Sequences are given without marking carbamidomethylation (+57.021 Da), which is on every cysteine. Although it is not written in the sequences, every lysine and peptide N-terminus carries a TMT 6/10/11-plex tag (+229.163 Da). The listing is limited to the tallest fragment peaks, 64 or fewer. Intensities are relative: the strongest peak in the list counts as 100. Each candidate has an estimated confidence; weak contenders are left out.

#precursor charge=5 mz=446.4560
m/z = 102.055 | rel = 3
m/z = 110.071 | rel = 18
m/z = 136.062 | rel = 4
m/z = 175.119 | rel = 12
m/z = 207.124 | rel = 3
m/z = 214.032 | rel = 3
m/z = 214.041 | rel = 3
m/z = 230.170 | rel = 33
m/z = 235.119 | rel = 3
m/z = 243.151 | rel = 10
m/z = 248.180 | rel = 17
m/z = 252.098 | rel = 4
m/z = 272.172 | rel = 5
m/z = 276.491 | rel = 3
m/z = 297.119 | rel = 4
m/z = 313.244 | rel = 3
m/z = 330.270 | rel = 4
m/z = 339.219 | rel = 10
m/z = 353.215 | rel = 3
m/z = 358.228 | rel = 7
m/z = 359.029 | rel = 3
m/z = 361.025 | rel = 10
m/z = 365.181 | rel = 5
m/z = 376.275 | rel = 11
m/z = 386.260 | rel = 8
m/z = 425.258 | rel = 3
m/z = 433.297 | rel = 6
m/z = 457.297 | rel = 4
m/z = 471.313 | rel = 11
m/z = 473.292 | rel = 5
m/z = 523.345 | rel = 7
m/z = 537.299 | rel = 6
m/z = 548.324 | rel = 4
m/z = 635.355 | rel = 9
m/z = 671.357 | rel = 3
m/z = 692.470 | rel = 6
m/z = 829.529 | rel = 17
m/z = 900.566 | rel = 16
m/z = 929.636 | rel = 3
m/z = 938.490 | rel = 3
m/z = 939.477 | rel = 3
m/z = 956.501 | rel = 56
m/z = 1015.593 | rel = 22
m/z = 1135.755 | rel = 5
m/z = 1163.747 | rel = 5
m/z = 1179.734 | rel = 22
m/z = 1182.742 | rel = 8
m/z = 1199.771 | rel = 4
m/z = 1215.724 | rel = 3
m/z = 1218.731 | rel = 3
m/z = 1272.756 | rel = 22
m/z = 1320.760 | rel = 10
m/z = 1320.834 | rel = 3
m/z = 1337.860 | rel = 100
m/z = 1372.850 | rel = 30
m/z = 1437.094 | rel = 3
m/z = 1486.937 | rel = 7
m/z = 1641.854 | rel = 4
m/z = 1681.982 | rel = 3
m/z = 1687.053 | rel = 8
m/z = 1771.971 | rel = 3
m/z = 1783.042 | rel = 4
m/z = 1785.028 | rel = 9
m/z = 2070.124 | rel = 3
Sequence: QVITKEDERGEGRPR - near certain
Modifications: only the fixed ones
Calculated monoisotopic mass: 2227.2439 Da
Precursor mass error: -0.1 ppm
Intensity explained: 27%
Bonds covered: 8 of 14
From protein: Calmodulin-regulated spectrin-associated protein 1 (CAMSAP1, Q5T5Y3)
Position in protein: 607-621
Annotated peaks: immonium E (102.06), y1 (175.12), cleaved tag (230.17), y4(2+) (243.15), y2 (272.17), y7(3+) (276.49), b1 (358.23), b2 (457.30), y6 (671.36), y8-H2O (938.49), y8-NH3 (939.48), y8 (956.50), b7 (1272.76), y12-NH3 (1641.85), y13 (1771.97)

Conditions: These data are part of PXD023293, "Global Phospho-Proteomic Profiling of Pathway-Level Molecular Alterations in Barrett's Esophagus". Sample species: Homo sapiens. Sample conditions: material: esophageal biopsy; multiplexed: Barrett's esophagus, paired adjacent normal and non-Barrett's control biopsies. Digested with trypsin. Spectra were acquired on Q Exactive HF-X. Processing: isotope clusters collapsed and converted to charge 1; other peaks left as measured.